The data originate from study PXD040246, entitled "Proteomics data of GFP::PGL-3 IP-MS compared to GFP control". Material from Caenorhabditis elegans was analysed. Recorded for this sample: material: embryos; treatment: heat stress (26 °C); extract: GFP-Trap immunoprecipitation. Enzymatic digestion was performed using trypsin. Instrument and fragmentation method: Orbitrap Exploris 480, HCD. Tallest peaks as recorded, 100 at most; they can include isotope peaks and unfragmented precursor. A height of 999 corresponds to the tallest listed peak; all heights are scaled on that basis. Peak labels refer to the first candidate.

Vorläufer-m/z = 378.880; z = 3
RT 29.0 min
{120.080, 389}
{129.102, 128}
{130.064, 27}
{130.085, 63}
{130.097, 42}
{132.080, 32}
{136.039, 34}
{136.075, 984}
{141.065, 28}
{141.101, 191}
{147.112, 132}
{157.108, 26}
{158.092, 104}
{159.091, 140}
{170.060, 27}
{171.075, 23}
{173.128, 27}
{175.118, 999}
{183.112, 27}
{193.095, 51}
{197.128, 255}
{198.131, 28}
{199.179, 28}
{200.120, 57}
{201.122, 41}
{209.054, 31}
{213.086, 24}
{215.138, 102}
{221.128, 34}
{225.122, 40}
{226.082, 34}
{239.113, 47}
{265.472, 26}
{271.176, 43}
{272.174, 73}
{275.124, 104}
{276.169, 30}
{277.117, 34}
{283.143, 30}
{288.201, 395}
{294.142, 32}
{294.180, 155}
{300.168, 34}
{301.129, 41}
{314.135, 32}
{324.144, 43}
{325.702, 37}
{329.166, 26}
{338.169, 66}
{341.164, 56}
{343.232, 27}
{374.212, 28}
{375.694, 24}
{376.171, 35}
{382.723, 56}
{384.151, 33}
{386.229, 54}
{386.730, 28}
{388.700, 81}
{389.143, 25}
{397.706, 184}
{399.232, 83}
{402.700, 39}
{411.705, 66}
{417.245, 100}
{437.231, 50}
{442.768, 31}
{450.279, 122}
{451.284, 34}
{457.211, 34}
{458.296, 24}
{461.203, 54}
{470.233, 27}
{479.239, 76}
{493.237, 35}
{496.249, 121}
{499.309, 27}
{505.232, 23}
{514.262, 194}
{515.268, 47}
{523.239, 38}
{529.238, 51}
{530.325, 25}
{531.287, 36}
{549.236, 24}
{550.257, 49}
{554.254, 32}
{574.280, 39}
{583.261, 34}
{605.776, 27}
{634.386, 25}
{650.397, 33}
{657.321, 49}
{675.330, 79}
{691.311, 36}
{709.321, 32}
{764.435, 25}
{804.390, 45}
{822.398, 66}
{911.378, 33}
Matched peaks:
| m/z | ion |
|---|---|
| 120.080 | imm(F) |
| 157.108 | y1-H2O+ |
| 158.092 | y1-NH3+ |
| 175.118 | y1+ |
| 325.702 | y5++ |
| 374.212 | y6-NH3++ |
| 382.723 | y6++ |
| 450.279 | y3+ |
| 451.284 | y3+ 13C |
| 554.254 | b5-H2O+ |
| 650.397 | y5+ |
| 764.435 | y6+ |
Best candidate: QELNSIFKR
Reliability: strong, 90%
Other candidates: none in contention
Modified residues: none; Elemental formula: C50H83N15O15; Bond coverage: 4 of 8; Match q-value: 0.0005; Organism: Caenorhabditis elegans